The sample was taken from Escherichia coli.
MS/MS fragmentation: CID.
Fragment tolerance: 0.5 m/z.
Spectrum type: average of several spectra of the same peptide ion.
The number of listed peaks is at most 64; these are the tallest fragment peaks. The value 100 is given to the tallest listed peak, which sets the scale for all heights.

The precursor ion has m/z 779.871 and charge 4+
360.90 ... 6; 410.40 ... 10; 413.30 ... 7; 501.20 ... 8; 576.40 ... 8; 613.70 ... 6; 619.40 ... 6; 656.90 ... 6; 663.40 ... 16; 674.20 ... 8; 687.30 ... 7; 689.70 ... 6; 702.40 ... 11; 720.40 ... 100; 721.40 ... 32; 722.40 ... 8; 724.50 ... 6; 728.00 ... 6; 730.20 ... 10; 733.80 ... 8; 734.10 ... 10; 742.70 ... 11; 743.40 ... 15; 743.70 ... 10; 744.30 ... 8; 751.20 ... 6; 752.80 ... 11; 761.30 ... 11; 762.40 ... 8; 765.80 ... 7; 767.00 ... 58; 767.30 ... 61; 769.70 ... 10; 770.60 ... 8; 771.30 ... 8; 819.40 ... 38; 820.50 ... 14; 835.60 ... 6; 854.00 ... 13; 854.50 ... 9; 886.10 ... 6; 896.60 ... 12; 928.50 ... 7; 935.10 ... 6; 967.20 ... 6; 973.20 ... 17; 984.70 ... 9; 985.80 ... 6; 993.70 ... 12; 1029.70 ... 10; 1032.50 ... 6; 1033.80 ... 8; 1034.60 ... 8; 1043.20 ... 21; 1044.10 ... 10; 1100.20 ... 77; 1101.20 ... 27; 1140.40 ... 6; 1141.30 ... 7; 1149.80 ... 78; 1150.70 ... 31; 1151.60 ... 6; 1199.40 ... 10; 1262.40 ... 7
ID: AENDKPQYLSDWWHQSVNVVGSYHTR, 99%
Modifications: none
Molecular formula: C139H198N40O43
Calculated monoisotopic mass: 3115.4536 Da
Bonds covered: 14 of 25
Residues whose order the peaks leave open: A1-E2, N3-K5, P6-L9, S10-W12, Q15-S16, H24-R26
Fragment assignments:
360.90 ... 6 y(6)²⁺; 410.40 ... 10 y(7)²⁺; 413.30 ... 7 y(3); 501.20 ... 8 none; 576.40 ... 8 y(4); 613.70 ... 6 none; 619.40 ... 6 none; 656.90 ... 6 none; 663.40 ... 16 y(5); 674.20 ... 8 none; 687.30 ... 7 none; 689.70 ... 6 none; 702.40 ... 11 y(6)-H2O; 720.40 ... 100 y(6); 721.40 ... 32 y(6) iso1; 722.40 ... 8 none; 724.50 ... 6 none; 728.00 ... 6 none; 730.20 ... 10 none; 733.80 ... 8 none; 734.10 ... 10 none; 742.70 ... 11 y(13)²⁺; 743.40 ... 15 none; 743.70 ... 10 none; 744.30 ... 8 none; 751.20 ... 6 none; 752.80 ... 11 none; 761.30 ... 11 none; 762.40 ... 8 none; 765.80 ... 7 none; 767.00 ... 58 b(19)³⁺; 767.30 ... 61 none; 769.70 ... 10 none; 770.60 ... 8 none; 771.30 ... 8 none; 819.40 ... 38 y(7); 820.50 ... 14 y(7) iso1; 835.60 ... 6 y(14)²⁺; 854.00 ... 13 y(21)³⁺; 854.50 ... 9 none; 886.10 ... 6 b(14)²⁺; 896.60 ... 12 none; 928.50 ... 7 none; 935.10 ... 6 none; 967.20 ... 6 none; 973.20 ... 17 y(24)³⁺; 984.70 ... 9 b(16)-H2O²⁺; 985.80 ... 6 none; 993.70 ... 12 b(16)²⁺; 1029.70 ... 10 y(17)²⁺; 1032.50 ... 6 y(9); 1033.80 ... 8 none; 1034.60 ... 8 none; 1043.20 ... 21 b(17)²⁺; 1044.10 ... 10 none; 1100.20 ... 77 b(18)²⁺; 1101.20 ... 27 none; 1140.40 ... 6 none; 1141.30 ... 7 none; 1149.80 ... 78 b(19)²⁺; 1150.70 ... 31 none; 1151.60 ... 6 none; 1199.40 ... 10 b(20)²⁺; 1262.40 ... 7 none